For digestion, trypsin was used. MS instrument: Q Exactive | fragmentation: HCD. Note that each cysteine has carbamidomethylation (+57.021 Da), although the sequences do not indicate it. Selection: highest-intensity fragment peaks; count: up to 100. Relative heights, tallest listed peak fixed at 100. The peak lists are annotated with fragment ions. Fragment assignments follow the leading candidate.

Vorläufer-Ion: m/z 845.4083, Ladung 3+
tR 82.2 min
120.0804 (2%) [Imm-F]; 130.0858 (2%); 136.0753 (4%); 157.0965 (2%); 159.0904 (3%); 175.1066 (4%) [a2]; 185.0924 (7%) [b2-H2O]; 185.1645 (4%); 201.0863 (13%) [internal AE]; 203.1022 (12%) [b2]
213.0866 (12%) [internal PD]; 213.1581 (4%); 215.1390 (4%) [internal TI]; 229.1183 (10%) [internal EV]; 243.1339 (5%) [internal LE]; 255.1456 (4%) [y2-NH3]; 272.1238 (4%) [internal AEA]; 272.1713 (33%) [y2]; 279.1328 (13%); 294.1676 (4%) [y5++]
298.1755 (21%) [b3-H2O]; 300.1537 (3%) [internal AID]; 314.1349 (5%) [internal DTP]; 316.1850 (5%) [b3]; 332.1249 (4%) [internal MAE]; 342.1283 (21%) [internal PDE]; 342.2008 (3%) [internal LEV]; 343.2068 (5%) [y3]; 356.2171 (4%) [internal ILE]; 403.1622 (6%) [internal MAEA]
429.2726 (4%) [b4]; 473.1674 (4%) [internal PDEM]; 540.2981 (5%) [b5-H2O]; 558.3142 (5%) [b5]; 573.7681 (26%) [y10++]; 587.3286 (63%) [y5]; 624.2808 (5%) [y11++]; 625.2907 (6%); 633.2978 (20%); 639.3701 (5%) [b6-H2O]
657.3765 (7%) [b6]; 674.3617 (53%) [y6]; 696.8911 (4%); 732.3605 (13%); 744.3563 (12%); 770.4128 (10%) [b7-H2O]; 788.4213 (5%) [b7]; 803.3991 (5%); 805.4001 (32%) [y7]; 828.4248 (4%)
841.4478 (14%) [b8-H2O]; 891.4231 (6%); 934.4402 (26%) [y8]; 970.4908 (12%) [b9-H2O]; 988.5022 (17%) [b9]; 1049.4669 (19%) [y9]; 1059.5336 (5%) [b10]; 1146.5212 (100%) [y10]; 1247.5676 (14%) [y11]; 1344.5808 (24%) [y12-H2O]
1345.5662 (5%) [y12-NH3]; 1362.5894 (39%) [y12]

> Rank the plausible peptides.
{"TTILEVMAEAIDTPDEMSPFAPR": "99%"}

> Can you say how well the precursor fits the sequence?
Theoretical m/z = 845.4100, thus error = -2.0 ppm.